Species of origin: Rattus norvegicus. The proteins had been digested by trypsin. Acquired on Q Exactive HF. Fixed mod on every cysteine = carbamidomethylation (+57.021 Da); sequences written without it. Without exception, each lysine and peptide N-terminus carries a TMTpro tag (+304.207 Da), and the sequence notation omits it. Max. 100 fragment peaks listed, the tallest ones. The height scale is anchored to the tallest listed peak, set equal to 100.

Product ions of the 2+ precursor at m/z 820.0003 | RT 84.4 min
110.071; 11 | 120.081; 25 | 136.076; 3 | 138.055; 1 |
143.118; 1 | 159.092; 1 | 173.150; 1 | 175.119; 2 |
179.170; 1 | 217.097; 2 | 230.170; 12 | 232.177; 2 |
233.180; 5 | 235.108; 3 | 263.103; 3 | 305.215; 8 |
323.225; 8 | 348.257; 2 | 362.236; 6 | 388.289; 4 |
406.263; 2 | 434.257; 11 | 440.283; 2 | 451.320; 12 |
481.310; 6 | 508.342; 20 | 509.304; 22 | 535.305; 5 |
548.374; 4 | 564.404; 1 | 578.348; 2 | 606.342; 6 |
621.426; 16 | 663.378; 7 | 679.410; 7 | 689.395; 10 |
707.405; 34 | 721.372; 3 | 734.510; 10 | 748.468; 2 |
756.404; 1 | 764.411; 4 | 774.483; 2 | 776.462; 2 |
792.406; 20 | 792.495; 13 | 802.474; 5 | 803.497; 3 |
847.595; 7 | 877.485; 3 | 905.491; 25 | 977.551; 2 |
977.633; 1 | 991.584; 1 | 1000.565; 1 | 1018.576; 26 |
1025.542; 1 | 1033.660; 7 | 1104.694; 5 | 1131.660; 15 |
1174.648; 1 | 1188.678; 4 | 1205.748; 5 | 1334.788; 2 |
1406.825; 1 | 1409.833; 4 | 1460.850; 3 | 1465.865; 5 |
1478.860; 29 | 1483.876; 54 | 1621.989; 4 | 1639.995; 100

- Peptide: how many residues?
  Residue count: 10.

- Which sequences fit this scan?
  {"ETAGELLLGK": "secure, 99%"}

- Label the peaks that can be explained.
  b7 (1018.576), b6 (905.491), b5 (792.406), y2 (508.342), y3 (621.426), b8 (1131.660), y1 (451.320), b1 (434.257), y4 (734.510), cleaved tag (305.215), y7 (1033.660), y5 (847.595), b3 (606.342), b2 (535.305), y9 (1205.748), y8 (1104.694), b9 (1188.678), a5 (764.411), a1 (406.263), a3 (578.348), b7-H2O (1000.565)

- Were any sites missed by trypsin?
  Missed sites: 0.

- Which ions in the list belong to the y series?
  y1, y2, y3, y4, y5, y7, y8 and y9.

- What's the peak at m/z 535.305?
  m/z 535.305, ion b2, the first 2 residues (ET), charge 1+.